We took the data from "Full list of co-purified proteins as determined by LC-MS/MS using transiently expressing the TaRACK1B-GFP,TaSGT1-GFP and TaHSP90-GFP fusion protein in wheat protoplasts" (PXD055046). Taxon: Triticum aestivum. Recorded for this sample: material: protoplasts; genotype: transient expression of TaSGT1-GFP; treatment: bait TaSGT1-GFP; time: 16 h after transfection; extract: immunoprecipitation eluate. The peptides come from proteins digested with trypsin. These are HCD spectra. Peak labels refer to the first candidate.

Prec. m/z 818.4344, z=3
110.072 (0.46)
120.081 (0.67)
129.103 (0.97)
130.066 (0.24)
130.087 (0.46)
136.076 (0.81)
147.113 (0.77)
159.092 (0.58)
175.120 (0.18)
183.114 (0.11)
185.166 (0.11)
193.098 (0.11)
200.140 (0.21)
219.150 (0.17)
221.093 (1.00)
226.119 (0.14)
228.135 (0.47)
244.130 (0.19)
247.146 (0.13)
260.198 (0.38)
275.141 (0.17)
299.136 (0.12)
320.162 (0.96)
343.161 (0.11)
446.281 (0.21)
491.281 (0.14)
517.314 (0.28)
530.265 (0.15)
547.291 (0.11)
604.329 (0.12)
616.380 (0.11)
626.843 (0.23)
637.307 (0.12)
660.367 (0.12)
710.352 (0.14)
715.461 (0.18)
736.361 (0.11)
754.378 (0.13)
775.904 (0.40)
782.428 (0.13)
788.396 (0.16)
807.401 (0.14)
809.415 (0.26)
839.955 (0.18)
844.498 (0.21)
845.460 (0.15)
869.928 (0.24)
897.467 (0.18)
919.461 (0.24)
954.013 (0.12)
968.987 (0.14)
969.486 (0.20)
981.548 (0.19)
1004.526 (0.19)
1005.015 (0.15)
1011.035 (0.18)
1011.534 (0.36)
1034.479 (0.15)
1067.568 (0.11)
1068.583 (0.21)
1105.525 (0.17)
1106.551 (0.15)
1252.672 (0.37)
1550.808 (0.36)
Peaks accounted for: Imm-H 110.072, y1-H2O 129.103, y1-NH3 130.087, Imm-Y 136.076, y1 147.113, Imm-W 159.092, a2 193.098, IN-CO internal 200.140, b2 221.093, IN internal 228.135, DK internal 244.130, y2 260.198, PSN internal 299.136, b3 320.162, NLD internal 343.161, y3 446.281, y8++ 491.281, y4 517.314, b5-NH3 530.265, b5 547.291, y5 616.380, y11++ 626.843, b6 660.367, y6 715.461, y14++ 775.904, y15++ 839.955, y7 844.498, b16++ 869.928, y16++ 897.467, b17++ 919.461, y17++ 954.013, b18++ 968.987, b18++ 13C 969.486, y8 981.548, b19++ 1004.526, y18++ 1011.035, y18++ 13C 1011.534, y19++ 1067.568, y9 1068.583, y11 1252.672, y14 1550.808
Ranking:
- YGVINLDKPSNPSSHEVVAWIK (99%)
PTMs: none
Precursor mass error: +2.6 ppm
Bond coverage: 17 of 21
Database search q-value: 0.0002
Order not fixed by the main ion series: Y1-G2, P9-N11, P12-S13